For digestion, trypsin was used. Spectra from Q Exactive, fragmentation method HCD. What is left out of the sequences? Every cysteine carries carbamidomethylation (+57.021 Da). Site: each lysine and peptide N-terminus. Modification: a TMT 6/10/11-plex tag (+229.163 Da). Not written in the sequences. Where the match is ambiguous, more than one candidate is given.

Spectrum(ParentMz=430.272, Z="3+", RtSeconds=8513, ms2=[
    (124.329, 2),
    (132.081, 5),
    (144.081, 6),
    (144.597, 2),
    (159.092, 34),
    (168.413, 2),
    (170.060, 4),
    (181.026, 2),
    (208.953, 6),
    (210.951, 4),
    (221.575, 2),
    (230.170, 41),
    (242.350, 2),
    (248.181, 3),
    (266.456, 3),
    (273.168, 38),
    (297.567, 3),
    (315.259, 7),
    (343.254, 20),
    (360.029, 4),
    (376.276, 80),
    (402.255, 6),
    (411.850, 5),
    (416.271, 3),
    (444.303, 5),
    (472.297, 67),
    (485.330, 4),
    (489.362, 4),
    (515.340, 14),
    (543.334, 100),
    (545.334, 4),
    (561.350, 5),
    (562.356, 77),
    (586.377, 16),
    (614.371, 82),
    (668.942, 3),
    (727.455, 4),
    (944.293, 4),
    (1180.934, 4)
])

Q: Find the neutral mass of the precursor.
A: It is 1287.794 Da, since (m/z − 1.00728) × 3 gives that value.

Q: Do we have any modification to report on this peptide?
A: The answer is no.

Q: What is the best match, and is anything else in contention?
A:
  IEAAIWK (99%)

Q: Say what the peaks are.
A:
543.334	b3
614.371	b4
376.276	y1
562.356	y2
472.297	b2
230.170	tag ion
273.168	y2-17(2+)
159.092	imm W
343.254	b1
586.377	a4
515.340	a3
315.259	a1
444.303	a2
727.455	b5
545.334	y2-17

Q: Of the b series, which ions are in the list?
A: b1, b2, b3, b4 and b5.

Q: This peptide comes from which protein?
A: Large ribosomal subunit protein bL19m (MRPL19, P49406), residues 278 to 284.